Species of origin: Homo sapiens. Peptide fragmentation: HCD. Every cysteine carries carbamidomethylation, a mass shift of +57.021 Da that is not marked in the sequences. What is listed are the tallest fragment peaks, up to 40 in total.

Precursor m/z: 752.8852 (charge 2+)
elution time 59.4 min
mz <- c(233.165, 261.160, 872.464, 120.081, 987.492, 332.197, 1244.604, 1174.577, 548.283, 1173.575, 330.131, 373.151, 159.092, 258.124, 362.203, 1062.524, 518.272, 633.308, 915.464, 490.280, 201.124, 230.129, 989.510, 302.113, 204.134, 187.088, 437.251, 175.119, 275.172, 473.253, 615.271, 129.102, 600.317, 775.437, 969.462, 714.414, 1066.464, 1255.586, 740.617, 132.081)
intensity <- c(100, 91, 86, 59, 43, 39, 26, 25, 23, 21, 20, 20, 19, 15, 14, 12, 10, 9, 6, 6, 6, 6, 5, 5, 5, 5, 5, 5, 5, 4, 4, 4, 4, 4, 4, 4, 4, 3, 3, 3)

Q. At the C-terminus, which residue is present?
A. Lysine, symbol K.

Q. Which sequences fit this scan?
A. FLAWDPNIWSAGK
ID confidence: 0.99

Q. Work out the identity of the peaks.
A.
204.134: y2
275.172: y3
362.203: y4
548.283: y5
872.464: y8
987.492: y9
1173.575: y10
1244.604: y11
261.160: b2
332.197: b3
518.272: b4
633.308: b5
129.102: y1-H2O
233.165: a2
490.280: a4
230.129: int AW-CO
258.124: int AW
302.113: int WD
373.151: int AWD
120.081: immonium F
159.092: immonium W
1174.577: y10 iso1